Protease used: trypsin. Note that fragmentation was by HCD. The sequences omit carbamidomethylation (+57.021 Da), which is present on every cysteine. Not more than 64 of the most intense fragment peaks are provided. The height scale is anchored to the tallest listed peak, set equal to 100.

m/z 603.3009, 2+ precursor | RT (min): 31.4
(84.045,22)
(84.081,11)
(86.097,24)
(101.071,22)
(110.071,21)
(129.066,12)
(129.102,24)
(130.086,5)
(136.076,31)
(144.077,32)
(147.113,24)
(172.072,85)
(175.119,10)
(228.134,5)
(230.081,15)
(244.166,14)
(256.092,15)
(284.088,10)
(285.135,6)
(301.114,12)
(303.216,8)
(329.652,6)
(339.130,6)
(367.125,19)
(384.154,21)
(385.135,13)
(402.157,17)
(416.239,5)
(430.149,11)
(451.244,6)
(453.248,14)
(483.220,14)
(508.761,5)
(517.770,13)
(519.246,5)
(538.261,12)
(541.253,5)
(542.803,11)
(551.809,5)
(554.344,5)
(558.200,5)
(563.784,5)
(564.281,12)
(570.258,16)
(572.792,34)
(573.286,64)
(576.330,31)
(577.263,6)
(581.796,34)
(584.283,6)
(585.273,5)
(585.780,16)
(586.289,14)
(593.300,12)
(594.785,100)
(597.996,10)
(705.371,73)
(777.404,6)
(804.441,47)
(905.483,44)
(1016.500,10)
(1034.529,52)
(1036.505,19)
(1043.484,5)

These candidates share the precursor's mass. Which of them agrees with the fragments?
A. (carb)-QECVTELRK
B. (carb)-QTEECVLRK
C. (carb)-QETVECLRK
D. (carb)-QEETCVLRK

C; (carb)-QETVECLRK.

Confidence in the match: 99%
Interpreted peaks:
594.785  p-NH3(2+)
172.072  b1
705.371  y5
1034.529  y8
804.441  y6
905.483  y7
144.077  a1
576.330  y4
129.102  y1-H2O
86.097  imm L/I
147.113  y1
84.045  imm E-H2O
101.071  imm Q
384.154  b3-H2O
453.248  y7(2+)
483.220  b4-H2O
517.770  y8(2+)
385.135  b3-NH3
301.114  b2
84.081  imm K-NH3
284.088  b2-NH3
303.216  y2
508.761  y8-H2O(2+)
130.086  y1-NH3